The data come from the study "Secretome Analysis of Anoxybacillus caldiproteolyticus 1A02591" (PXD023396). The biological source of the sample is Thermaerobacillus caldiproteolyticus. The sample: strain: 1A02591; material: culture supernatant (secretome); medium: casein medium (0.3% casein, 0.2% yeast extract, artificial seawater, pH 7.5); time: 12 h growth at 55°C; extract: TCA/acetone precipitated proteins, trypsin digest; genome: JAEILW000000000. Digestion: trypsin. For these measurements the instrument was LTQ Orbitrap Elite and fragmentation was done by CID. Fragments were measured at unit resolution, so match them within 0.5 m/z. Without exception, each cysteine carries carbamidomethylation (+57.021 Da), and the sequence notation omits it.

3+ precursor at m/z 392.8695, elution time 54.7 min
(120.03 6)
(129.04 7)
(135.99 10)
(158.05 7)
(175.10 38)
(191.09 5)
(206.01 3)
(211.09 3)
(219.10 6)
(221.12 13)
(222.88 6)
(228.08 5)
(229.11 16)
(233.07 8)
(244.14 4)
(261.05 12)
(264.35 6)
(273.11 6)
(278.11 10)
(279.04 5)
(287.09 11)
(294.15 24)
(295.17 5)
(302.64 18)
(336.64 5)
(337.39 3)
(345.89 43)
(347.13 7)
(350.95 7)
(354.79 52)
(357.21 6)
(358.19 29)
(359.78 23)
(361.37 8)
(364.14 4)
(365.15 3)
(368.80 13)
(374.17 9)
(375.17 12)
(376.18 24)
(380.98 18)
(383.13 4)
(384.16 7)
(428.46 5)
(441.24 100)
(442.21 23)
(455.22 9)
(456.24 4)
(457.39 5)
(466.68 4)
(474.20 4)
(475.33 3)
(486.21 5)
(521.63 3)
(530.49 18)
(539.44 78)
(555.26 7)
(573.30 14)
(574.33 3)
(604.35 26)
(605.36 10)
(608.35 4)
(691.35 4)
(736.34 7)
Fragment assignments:
m/z 294.15: y2 +FK
m/z 441.24: y3 +F
m/z 221.12: y3 2+
m/z 604.35: y4 +Y
m/z 302.64: y4 2+
m/z 691.35: y5 +S
m/z 345.89: y5 2+
m/z 539.44: y8 2+ +KEE
m/z 228.08: b2 +VK
m/z 357.21: b3 +E
m/z 486.21: b4 +E
m/z 573.30: b5 +S
m/z 287.09: b5 2+
m/z 736.34: b6 +Y
m/z 368.80: b6 2+
m/z 530.49: y8-H2O 2+
m/z 278.11: b5-H2O 2+
m/z 120.03: imm(F)
m/z 135.99: imm(Y)
m/z 574.33: b5 isotope
m/z 605.36: y4 isotope
Best hit: VKEESYFFK
Probability: 0.99
Molecular formula: C57H81N11O16 | Theoretical neutral mass: 1175.5863 Da | Share of listed intensity explained: 50% | Bond coverage: 7 of 8